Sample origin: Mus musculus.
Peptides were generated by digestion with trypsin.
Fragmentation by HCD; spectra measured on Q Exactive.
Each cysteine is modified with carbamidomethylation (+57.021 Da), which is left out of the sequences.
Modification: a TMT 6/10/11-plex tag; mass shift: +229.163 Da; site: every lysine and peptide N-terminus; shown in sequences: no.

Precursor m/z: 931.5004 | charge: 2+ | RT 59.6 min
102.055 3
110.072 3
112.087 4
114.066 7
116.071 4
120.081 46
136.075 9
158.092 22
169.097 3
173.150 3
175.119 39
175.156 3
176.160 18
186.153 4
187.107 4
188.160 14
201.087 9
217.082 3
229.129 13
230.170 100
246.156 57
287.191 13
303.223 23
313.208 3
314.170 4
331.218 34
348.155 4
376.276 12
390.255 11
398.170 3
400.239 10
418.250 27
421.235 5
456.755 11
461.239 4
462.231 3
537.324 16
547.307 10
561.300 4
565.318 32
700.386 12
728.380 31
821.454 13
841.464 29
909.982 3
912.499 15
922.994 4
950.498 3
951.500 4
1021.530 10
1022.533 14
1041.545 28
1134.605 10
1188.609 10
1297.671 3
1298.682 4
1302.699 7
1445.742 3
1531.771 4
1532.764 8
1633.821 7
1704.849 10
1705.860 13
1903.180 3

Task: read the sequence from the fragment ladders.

Precursor: m/z 931.5004; charge: 2+; neutral mass: 1860.986 Da.

y-ion series, C-terminus onward, starting at 19.018 (water plus a proton):
y1 175.119: +156.101 = R
y2 246.156: +71.037 = A
y4 462.231: +216.075 = a gap that could be D + T, or E + S
y5 561.300: +99.069 = V
y7 821.454: +260.154 = a gap that could be F + L/I
y8 950.498: +129.044 = E
y9 1021.530: +71.032 = A
y10 1134.605: +113.075 = L/I
y11 1297.671: +163.066 = Y
y13 1531.771: +234.100 = a gap that could be A + Y, or F + S, or H + P
Delta mass, final y ion to intact peptide (MH+): 330.22 = T with the terminal +229.16

b series (read from the N-terminus; start 1.007, a proton):
b1 331.218: +330.211 = T with the terminal +229.16
b2 418.250: +87.032 = S
b3 565.318: +147.068 = F
b4 728.380: +163.062 = Y
b5 841.464: +113.084 = L/I
b6 912.499: +71.035 = A
b7 1041.545: +129.046 = E
b8 1188.609: +147.064 = F

The complement of y 561.300 lies 113.09 from b 1188.609: L/I

Result: TSFYLAEFLV{216.075}AR, incomplete where a mass is shown. Leu and Ile weigh the same, so both are written L.

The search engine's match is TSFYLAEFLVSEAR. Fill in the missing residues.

Gap 216.075 -> SE (216.075)
The whole peptide comes to 1860.982 Da, against 1860.986 measured.

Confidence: 99%
Fragment ions: 102.055 -> imm E; 112.087 -> imm R-NH3; 120.081 -> imm F; 136.075 -> imm Y; 158.092 -> y1-NH3; 169.097 -> int. VS-H2O; 175.119 -> y1; 187.107 -> int. VS; 201.087 -> int. AE; 217.082 -> int. SE; 229.129 -> y2-NH3; 230.170 -> intact tag; 246.156 -> y2; 303.223 -> a1; 314.170 -> int. LAE; 331.218 -> b1; 348.155 -> int. AEF; 390.255 -> a2; 398.170 -> int. SFY; 400.239 -> b2-H2O; 418.250 -> b2; 461.239 -> int. LAEF; 462.231 -> y4; 537.324 -> a3; 547.307 -> b3-H2O; 561.300 -> y5; 565.318 -> b3; 700.386 -> a4; 728.380 -> b4; 821.454 -> y7; 841.464 -> b5; 912.499 -> b6; 950.498 -> y8; 1021.530 -> y9; 1041.545 -> b7; 1134.605 -> y10; 1188.609 -> b8; 1297.671 -> y11; 1298.682 -> y11 isotope; 1531.771 -> y13